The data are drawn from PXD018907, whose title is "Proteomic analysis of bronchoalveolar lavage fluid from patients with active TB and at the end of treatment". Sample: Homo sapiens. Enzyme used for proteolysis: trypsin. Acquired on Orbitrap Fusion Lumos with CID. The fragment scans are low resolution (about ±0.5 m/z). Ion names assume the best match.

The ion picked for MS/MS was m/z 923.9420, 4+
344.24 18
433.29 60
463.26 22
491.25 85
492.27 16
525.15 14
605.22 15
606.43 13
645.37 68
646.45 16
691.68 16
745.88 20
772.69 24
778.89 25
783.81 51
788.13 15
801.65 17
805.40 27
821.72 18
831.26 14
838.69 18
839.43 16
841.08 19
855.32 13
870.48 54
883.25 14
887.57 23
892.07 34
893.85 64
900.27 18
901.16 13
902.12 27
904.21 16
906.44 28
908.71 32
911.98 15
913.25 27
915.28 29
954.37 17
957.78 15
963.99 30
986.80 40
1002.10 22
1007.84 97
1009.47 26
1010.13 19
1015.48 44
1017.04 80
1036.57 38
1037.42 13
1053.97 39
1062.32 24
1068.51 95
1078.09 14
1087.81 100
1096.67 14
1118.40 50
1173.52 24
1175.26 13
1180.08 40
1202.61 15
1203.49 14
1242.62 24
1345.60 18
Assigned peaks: none made
First choice: unknown
Precursor neutral mass: 3691.739 Da